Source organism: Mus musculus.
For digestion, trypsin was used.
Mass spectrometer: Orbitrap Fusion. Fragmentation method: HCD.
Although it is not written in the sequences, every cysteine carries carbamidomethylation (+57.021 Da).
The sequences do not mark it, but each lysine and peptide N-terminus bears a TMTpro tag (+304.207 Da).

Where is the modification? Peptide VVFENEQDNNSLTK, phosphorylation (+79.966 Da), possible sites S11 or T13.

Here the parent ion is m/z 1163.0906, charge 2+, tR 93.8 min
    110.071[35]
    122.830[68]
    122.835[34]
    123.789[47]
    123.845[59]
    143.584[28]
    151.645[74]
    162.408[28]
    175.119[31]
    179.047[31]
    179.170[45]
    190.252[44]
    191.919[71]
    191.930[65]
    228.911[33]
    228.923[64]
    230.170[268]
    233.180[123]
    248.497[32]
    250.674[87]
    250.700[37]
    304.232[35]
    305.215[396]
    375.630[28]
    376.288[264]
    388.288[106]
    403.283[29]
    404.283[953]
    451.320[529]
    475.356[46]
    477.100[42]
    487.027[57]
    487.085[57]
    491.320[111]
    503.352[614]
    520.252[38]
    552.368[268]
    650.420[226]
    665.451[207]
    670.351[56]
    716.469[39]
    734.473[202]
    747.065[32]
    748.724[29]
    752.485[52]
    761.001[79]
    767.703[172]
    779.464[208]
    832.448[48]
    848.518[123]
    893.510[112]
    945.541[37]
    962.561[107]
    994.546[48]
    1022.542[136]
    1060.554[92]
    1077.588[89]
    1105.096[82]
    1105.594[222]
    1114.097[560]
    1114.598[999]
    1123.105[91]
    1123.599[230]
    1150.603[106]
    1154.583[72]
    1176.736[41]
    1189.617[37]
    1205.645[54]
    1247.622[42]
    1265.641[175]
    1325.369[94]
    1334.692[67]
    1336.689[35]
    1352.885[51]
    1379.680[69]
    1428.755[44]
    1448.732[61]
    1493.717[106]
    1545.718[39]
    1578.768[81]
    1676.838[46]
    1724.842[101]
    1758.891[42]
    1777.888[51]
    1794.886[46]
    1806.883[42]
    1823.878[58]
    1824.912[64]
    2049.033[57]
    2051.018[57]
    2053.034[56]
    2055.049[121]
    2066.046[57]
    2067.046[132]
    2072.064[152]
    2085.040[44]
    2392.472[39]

The site turns out to be S11: VVFENEQDNNS[Phospho]LTK. The evidence from y2 at 552.368 and y3 at 665.451 fits S11 and not T13.

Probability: 0.99
Annotated peaks: 305.215 [cleaved tag]; 376.288 [a1]; 404.283 [b1]; 451.320 [y1]; 475.356 [a2]; 503.352 [b2]; 552.368 [y2]; 650.420 [b3]; 665.451 [y3]; 734.473 [y4-H3PO4]; 779.464 [b4]; 832.448 [y4]; 848.518 [y5-H3PO4]; 893.510 [b5]; 962.561 [y6-H3PO4]; 994.546 [a6]; 1022.542 [b6]; 1077.588 [y7-H3PO4]; 1114.097 [prec-H3PO4^2+]; 1114.598 [prec-H3PO4^2+ iso1]; 1150.603 [b7]; 1154.583 [prec-NH3^2+]; 1205.645 [y8-H3PO4]; 1247.622 [b8-H2O]; 1265.641 [b8]; 1334.692 [y9-H3PO4]; 1379.680 [b9]; 1448.732 [y10-H3PO4]; 1493.717 [b10]; 1724.842 [y12-H3PO4]